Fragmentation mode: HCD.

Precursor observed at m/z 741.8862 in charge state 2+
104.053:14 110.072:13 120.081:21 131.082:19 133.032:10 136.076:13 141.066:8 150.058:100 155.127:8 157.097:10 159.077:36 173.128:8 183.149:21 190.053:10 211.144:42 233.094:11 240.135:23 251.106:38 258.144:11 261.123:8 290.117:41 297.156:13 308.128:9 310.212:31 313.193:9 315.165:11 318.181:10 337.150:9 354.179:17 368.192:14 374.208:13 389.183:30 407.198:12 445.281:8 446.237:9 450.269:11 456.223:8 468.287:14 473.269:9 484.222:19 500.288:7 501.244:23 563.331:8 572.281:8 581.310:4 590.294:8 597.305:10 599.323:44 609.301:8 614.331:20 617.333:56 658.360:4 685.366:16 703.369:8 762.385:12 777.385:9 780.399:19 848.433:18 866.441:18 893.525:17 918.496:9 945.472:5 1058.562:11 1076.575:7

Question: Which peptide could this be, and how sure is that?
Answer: {"ASVGAGFLYPLVGTM": "very strong, 99%"}

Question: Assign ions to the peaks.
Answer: {"y(1) +M": 150.058, "y(2) +T": 251.106, "y(3) +G": 308.128, "y(4) +V": 407.198, "y(6) +PL": 617.333, "y(7) +Y": 780.399, "b(2) +AS": 159.077, "b(3) +V": 258.144, "b(4) +G": 315.165, "b(7) +AGF": 590.294, "b(8) +L": 703.369, "b(9) +Y": 866.441, "b(11) +PL": 1076.575, "y(2)-H2O": 233.094, "y(3)-H2O": 290.117, "y(4)-H2O": 389.183, "y(6)-H2O": 599.323, "y(7)-H2O": 762.385, "b(2)-H2O": 141.066, "b(3)-H2O": 240.135, "b(4)-H2O": 297.156, "b(5)-H2O": 368.192, "b(7)-H2O": 572.281, "b(8)-H2O": 685.366, "b(9)-H2O": 848.433, "b(11)-H2O": 1058.562, "a(2)": 131.082, "internal VG": 157.097, "internal PL-CO": 183.149, "internal PL": 211.144, "internal YP": 261.123, "internal PLV": 310.212, "internal GFL": 318.181, "internal LYP": 374.208, "imm(M)": 104.053, "imm(F)": 120.081, "imm(Y)": 136.076}